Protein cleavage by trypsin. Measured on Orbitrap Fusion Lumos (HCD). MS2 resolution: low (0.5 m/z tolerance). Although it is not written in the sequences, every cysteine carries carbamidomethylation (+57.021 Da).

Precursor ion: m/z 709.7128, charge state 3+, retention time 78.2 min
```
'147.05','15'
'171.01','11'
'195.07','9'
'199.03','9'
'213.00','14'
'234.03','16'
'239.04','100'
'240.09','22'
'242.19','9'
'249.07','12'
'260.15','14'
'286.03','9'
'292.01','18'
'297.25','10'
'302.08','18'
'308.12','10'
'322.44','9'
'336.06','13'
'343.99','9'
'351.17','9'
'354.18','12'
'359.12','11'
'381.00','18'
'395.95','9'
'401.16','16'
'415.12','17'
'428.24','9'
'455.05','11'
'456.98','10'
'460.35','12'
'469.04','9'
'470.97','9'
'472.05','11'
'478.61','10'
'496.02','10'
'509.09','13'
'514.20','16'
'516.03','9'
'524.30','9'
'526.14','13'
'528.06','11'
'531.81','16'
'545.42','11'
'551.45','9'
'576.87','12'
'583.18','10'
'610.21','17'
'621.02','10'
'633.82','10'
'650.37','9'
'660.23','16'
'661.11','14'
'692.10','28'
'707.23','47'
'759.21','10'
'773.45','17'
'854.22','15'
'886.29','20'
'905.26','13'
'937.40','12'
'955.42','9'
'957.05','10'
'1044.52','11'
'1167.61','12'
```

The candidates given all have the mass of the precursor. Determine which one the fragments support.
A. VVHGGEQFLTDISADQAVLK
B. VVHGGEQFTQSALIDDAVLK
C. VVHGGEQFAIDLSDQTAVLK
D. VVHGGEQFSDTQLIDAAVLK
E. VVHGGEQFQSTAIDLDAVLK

(B)
How many b and y ions match? 9 for A, 16 for B, 12 for C, 9 for D and 12 for E.

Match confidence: confident, 99%
Assignments:
mz,ion
707.23,b7
886.29,y8
773.45,y7
660.23,y6
854.22,b8
147.05,y1
260.15,y2
336.06,b3
576.87,b11-H2O++
937.40,b9-H2O
354.18,b7++
171.01,a2
545.42,y5
1044.52,y10
359.12,y3
308.12,a3
955.42,b9
199.03,b2